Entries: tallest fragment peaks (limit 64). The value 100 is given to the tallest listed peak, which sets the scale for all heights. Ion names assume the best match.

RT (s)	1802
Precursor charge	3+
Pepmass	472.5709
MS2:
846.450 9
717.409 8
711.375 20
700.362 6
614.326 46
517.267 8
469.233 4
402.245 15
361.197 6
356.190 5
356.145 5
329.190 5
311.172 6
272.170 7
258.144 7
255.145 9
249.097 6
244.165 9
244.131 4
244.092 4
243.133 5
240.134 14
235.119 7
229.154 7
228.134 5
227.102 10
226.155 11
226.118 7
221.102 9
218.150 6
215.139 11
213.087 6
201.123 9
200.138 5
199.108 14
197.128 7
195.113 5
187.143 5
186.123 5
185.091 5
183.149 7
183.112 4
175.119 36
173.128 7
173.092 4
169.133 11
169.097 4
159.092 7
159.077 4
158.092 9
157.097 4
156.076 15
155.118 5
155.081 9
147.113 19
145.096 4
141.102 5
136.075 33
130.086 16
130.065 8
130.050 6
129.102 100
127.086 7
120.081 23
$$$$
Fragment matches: y_5+ at 614.326 | y_1+ at 175.119 | y_6+ at 711.375 | y_3+ at 402.245 | b_2-H2O+ at 240.134 | y_1-NH3+ at 158.092 | y_4+ at 517.267 | b_2+ at 258.144 | y_6++ at 356.190 | b_3++ at 173.092
Sequence: EKSSMAAPPDNLR
Match confidence: 99%
Formula: C58H98N18O21S
Precursor mass error: +2.4 ppm
Explained intensity: 24%
Cleavages seen: 7 of 12
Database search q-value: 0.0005
Precursor neutral mass: 1414.691 Da
Specificity: one end was not made by the enzyme

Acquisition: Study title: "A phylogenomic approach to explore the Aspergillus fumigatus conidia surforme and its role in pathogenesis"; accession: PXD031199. Digestion: trypsin. Acquisition instrument: Q Exactive HF.